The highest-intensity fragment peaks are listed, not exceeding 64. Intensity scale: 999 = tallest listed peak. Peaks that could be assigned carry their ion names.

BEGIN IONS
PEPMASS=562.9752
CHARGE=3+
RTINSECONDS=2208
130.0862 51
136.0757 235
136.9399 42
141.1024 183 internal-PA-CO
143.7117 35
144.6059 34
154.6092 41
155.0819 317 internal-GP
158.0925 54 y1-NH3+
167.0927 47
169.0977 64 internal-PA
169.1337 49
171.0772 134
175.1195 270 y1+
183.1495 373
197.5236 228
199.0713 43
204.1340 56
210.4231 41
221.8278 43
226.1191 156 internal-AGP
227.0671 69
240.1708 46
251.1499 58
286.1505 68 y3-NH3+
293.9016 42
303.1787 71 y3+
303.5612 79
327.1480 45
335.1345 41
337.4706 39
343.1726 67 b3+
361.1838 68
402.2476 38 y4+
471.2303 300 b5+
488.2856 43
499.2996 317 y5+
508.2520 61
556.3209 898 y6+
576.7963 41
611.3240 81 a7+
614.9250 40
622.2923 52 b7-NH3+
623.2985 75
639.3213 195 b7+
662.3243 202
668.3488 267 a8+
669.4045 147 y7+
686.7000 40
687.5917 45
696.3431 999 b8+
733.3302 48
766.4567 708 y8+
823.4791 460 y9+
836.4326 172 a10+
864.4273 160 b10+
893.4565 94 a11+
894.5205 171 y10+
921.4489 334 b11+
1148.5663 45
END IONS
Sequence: RGEAGPAGPAGPIGPVGAR (0.99)
Elemental formula: C72H119N25O22; Explained intensity: 72%; Cleavages seen: 13 of 18; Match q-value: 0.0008; Cleavage: one end was not made by the enzyme; Stretches of unproven order: R1-E3, A4-G5, P6-A7, G17-A18

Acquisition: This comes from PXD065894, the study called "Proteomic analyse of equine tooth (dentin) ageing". This sample is of Equus caballus origin. Sample details: material: dentin. Proteolytic enzyme: trypsin. Acquisition was done on Q Exactive HF.